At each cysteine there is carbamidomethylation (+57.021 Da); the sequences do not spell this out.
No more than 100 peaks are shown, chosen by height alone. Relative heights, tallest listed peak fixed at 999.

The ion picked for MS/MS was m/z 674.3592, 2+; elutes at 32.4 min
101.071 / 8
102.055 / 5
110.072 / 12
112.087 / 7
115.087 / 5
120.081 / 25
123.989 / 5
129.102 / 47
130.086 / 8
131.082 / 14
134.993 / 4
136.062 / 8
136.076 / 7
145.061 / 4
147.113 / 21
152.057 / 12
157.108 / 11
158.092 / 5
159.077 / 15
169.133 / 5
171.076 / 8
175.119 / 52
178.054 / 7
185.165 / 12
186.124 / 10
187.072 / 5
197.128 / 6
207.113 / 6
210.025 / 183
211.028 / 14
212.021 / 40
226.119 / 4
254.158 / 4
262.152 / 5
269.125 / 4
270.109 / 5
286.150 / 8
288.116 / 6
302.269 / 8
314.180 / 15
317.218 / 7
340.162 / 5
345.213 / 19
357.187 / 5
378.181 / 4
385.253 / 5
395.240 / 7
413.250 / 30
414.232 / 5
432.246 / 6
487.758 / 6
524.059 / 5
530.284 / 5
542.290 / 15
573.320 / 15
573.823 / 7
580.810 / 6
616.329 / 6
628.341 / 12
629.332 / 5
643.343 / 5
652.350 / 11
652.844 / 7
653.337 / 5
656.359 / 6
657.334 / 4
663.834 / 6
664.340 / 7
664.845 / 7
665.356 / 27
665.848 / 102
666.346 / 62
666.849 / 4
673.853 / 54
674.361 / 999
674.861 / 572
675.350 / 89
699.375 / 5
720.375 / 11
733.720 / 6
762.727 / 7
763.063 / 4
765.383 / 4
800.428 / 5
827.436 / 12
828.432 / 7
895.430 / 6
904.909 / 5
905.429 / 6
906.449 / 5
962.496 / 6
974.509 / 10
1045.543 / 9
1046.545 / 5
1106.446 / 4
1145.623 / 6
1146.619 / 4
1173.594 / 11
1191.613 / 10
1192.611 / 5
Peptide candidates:
* RTQLEAQFAQR (confident)
Modified residues: none
Mass error: -1.2 ppm
Protein match: Polyadenylate-binding protein (PABP, D8LTD5)
Residues: 424-434
Residues the ladder does not order: T2-Q3, L4-E5
Labelled peaks:
- 101.071: imm Q
- 102.055: imm E
- 112.087: imm R-NH3
- 120.081: imm F
- 157.108: y1-H2O
- 158.092: y1-NH3
- 175.119: y1
- 286.150: y2-NH3
- 357.187: y3-NH3
- 487.758: b8^2
- 628.341: b5
- 665.356: parent-H2O^2
- 665.848: parent-NH3^2
- 666.346: parent-NH3^2 iso1
- 666.849: parent-NH3^2 iso2
- 674.361: parent^2
- 674.861: parent^2 iso1
- 699.375: b6
- 720.375: y6
- 827.436: b7
- 828.432: b7 iso1
- 962.496: y8
- 974.509: b8
- 1045.543: b9
- 1046.545: b9 iso1
- 1173.594: b10
- 1191.613: y10
- 1192.611: y10 iso1

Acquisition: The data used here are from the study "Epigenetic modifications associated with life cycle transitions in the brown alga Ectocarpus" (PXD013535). Sample from Ectocarpus siliculosus. Experimental condition: strain: Ec32; material: histones from isolated nuclei; extract: acid-extracted histones, SDS-PAGE gel band, protease digest. Enzymatic digestion was performed using trypsin. Instrument used: Q Exactive HF-X. Fragmentation used: HCD.